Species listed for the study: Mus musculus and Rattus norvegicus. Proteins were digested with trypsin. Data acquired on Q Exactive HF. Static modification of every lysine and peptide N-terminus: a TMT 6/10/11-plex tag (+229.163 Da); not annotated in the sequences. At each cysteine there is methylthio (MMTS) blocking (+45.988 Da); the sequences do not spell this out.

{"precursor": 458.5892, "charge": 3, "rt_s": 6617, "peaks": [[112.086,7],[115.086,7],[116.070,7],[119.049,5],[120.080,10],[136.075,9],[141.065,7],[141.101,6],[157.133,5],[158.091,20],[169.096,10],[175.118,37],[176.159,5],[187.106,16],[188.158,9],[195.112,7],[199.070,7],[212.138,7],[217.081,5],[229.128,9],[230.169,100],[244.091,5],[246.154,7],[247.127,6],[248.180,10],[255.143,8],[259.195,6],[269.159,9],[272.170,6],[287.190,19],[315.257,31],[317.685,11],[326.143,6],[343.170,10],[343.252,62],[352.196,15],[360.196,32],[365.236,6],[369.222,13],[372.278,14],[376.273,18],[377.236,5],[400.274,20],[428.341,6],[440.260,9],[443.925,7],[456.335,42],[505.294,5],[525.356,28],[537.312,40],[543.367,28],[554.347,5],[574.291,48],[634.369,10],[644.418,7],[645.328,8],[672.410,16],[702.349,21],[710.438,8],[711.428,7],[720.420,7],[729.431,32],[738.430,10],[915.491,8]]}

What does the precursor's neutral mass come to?
1372.746 Da, obtained as 3 × (m/z − 1.00728).

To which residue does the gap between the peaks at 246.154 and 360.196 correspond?
The residue matching the gap of 114.042 is asparagine (N), residue mass 114.043.

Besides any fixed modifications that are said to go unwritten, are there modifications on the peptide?
No, nothing to report.

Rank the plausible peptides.
LLSEGADVNAR, probability 0.99

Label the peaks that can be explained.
[(175.118, "y1"), (246.154, "y2"), (360.196, "y3"), (574.291, "y5"), (645.328, "y6"), (702.349, "y7"), (343.252, "b1"), (456.335, "b2"), (543.367, "b3"), (672.410, "b4"), (729.431, "b5"), (915.491, "b7"), (158.091, "y1-NH3"), (229.128, "y2-NH3"), (343.170, "y3-NH3"), (525.356, "b3-H2O"), (315.257, "a1"), (428.341, "a2"), (644.418, "a4"), (199.070, "internal SE-H2O"), (217.081, "internal SE"), (244.091, "internal GAD"), (112.086, "immonium R-NH3"), (230.169, "whole tag")]

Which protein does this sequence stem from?
Mitochondrial disaggregase (Clpb, Q60649, Mus musculus), residues 153 to 163; the same sequence is also encoded elsewhere (other genes: 1).